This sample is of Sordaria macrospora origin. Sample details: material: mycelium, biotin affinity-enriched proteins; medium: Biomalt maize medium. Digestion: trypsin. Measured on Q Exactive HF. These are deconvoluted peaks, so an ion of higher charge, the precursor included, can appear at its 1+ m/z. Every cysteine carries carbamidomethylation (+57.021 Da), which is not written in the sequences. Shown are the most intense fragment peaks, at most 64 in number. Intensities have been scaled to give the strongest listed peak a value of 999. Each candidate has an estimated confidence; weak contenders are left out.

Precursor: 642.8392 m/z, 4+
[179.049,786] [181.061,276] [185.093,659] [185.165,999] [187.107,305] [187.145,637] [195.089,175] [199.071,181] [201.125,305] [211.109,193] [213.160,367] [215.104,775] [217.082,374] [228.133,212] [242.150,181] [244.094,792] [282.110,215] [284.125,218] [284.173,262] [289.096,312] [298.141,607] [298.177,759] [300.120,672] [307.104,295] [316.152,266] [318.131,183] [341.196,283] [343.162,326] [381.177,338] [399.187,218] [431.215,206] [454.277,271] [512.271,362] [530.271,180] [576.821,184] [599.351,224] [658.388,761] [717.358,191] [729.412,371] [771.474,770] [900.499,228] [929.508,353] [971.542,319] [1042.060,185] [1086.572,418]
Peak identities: [(187.107, "a2"), (215.104, "b2"), (284.125, "int DPA"), (284.173, "y2"), (298.141, "b3-H2O"), (300.120, "int DTT-H2O"), (316.152, "b3"), (318.131, "int DTT"), (341.196, "y3"), (343.162, "int VQD"), (399.187, "b4-H2O"), (431.215, "int DTTL"), (454.277, "y4"), (512.271, "b5-H2O"), (729.412, "y6"), (929.508, "y8")]
Best hit: VDTTLVQDPADNEKLTVFQLGHK
Confidence in the match: strong
Also possible: n/a
Molecular formula: C113H182N30O38 | Explained intensity: 33% | Protein: Uncharacterized protein (SMACR_01282, A0A8S8ZXI4) | Residues: 625-647 | Residues the ladder does not order: V1-D2, T4-L15, T16-V17, F18-Q19, H22-K23